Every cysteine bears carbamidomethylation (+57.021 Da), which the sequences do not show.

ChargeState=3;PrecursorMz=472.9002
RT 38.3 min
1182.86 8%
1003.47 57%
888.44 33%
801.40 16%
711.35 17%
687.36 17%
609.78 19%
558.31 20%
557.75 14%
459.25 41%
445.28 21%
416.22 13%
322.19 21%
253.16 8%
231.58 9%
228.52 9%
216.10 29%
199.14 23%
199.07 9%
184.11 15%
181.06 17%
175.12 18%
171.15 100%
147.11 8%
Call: VVSQDSNEVHFR
Confidence: firm
Formula: C60H93N19O21
Theoretical neutral mass: 1415.6793 Da
Precursor error: -0.4 ppm
Intensity explained: 75%
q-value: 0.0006
Observed mass: 1415.679 Da
Order not fixed by the main ion series: S3-Q4
Ions assigned:
175.12	y1
322.19	y2
459.25	y3
558.31	y4
687.36	y5
801.40	y6
888.44	y7
1003.47	y8
609.78	y10(2+)
199.14	b2
557.75	y9-17(2+)
171.15	a2
216.10	internal SQ

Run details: Species in the dataset: Ramazzottius varieornatus and Hypsibius exemplaris. Two tardigrade species with different desiccation tolerance were compared by proteomics of their isolated storage cells, aiming to identify protein differences that could explain the tolerance disparity. Storage cells were isolated from starved adult animals of each species. Recorded for this sample: material: storage cells; treatment: starved 48 h. The proteins were cleaved with trypsin. Instrument: Orbitrap Exploris 480 (fragmentation by HCD).